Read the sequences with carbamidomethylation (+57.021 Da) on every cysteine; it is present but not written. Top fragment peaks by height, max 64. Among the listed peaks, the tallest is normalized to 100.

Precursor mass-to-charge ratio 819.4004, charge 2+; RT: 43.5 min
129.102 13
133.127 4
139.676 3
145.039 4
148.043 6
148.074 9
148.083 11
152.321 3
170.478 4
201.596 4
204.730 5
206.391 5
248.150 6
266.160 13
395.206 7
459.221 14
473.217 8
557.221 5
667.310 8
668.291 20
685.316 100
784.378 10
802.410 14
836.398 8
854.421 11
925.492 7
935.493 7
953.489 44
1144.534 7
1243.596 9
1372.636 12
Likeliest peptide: HKEVSCLVPESN[Ammonia-loss]QK
Assignment confidence: 0.25
Other candidates: HKEVSCLVPESNQ[Ammonia-loss]K (0.10); none of these (0.65)
These differ only in where the modification sits.
Fragment ions under the best match: {"459.221": "y4", "685.316": "y6", "784.378": "y7", "1144.534": "y10", "1243.596": "y11", "1372.636": "y12", "266.160": "b2", "395.206": "b3", "854.421": "b7", "953.489": "b8", "129.102": "y1-H2O", "667.310": "y6-H2O", "668.291": "y6-NH3", "248.150": "b2-H2O", "836.398": "b7-H2O", "935.493": "b8-H2O", "925.492": "a8"}

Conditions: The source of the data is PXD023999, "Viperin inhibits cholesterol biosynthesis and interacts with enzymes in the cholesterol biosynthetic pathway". The sample material stems from Homo sapiens. The study asks how the antiviral protein viperin affects cholesterol biosynthesis and which proteins it binds. FLAG-tagged viperin or empty vector was expressed in HEK293T cells, and anti-FLAG immunoprecipitates were analysed by label-free proteomics in triplicate to define the viperin interactome. Recorded for this sample: strain: HEK293T; material: cells; genotype: 3x-FLAG-viperin overexpression; treatment: anti-FLAG pull-down; extract: anti-FLAG immunoprecipitation. The sample was digested using trypsin. Note that the data were acquired on Orbitrap Fusion with HCD fragmentation.